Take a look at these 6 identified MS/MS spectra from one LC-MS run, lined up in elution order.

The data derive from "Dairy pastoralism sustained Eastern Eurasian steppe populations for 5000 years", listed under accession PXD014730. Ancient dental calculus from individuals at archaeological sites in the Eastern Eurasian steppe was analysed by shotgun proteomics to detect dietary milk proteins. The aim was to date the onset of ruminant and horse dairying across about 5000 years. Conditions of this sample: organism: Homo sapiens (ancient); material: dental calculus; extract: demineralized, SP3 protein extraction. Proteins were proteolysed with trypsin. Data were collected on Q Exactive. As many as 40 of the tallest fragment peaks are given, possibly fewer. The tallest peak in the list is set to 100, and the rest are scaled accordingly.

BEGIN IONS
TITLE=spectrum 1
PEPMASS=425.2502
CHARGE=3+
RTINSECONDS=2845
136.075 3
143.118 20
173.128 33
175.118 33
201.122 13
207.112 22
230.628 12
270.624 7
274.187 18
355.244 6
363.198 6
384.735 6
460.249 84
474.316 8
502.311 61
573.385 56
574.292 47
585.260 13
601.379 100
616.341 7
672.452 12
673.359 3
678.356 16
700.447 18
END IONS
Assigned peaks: 175.118 is y1; 230.628 is y4++; 355.244 is b3; 363.198 is y3; 460.249 is y4; 474.316 is a4; 502.311 is b4; 573.385 is a5; 574.292 is y5; 601.379 is b5; 672.452 is a6; 673.359 is y6; 700.447 is b6
ID: RVVFVVNPTSR
Estimated probability: 99%

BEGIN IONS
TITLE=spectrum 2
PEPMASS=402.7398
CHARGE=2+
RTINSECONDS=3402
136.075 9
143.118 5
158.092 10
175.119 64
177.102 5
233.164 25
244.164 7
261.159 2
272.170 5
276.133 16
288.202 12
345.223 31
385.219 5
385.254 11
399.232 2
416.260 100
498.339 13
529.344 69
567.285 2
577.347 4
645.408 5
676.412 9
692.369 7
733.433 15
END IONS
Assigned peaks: 158.092 is y1-NH3; 175.119 is y1; 233.164 is internal FL-CO; 261.159 is internal FL; 276.133 is b3; 288.202 is y2; 345.223 is y3; 399.232 is y4-NH3; 416.260 is y4; 529.344 is y5; 676.412 is y6; 733.433 is y7
ID: AGFLAGIR
Estimated probability: 99%

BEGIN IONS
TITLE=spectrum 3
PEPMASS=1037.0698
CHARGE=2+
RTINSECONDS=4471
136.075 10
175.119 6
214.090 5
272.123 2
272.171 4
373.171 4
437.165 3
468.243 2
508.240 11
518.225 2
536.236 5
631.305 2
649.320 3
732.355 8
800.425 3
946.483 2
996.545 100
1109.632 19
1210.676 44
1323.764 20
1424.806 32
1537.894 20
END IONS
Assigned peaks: 136.075 is imm(Y); 175.119 is y1; 272.123 is internal DGV; 272.171 is y2; 373.171 is internal TDGV; 437.165 is b4; 508.240 is a5; 518.225 is b5-H2O; 536.236 is b5; 631.305 is b6-H2O; 649.320 is b6; 732.355 is b7-H2O; 800.425 is y7; 946.483 is b9-H2O; 996.545 is y9; 1109.632 is y10; 1210.676 is y11; 1323.764 is y12; 1424.806 is y13; 1537.894 is y14
ID: YTDGVLTLTIPVAEEAKPR
Estimated probability: 99%

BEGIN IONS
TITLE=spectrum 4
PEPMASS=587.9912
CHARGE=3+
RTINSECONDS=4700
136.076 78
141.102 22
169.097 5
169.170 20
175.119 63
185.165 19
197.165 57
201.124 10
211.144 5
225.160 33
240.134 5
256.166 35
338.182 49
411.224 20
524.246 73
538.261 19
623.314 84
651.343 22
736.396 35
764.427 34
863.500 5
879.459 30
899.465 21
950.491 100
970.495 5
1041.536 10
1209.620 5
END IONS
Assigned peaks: 136.076 is imm(Y); 141.102 is internal PA-CO; 169.097 is internal PA; 175.119 is y1; 240.134 is internal PAA; 256.166 is b3; 338.182 is y2; 524.246 is y4; 623.314 is y5; 736.396 is y6; 863.500 is b10; 899.465 is y7; 970.495 is y8; 1041.536 is y9; 1209.620 is y11
ID: VGVVPTPAAAYLVGEYR
Estimated probability: 99%

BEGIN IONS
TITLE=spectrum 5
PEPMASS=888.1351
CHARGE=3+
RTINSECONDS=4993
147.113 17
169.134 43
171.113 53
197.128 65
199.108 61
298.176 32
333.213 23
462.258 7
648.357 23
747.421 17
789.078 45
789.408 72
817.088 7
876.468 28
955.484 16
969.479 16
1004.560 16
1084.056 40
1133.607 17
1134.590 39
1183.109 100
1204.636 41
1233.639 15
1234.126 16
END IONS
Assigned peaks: 147.113 is y1; 169.134 is a2; 171.113 is internal PT-CO; 197.128 is b2; 199.108 is internal PT; 298.176 is b3; 333.213 is y3; 462.258 is y4; 648.357 is y6; 747.421 is y7; 789.078 is y22+++; 789.408 is y22+++ iso1; 876.468 is y8; 955.484 is y17++; 969.479 is b10; 1004.560 is y9; 1084.056 is y20++; 1133.607 is y10; 1134.590 is y21++; 1183.109 is y22++; 1204.636 is y11; 1233.639 is y23++
ID: VPTPTGSLTDLTFQAEKEVSVESVK
Estimated probability: 99%

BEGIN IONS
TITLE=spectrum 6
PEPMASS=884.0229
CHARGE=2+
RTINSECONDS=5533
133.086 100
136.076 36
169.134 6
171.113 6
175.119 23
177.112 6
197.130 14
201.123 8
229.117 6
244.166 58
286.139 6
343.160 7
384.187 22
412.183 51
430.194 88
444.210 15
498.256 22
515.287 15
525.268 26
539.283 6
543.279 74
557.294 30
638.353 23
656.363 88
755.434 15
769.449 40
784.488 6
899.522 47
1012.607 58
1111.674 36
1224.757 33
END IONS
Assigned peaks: 169.134 is internal VP-CO; 171.113 is internal GL; 197.130 is internal VP; 201.123 is internal LD-CO; 229.117 is internal LD; 244.166 is y2; 286.139 is internal GLD; 343.160 is internal GGLD; 412.183 is b5-H2O; 430.194 is b5; 515.287 is a6; 525.268 is b6-H2O; 543.279 is b6; 638.353 is b7-H2O; 656.363 is b7; 755.434 is b8; 784.488 is y8; 899.522 is y9; 1012.607 is y10; 1111.674 is y11; 1224.757 is y12
ID: SGGLDIIVIDSVAALVPK
Estimated probability: 90%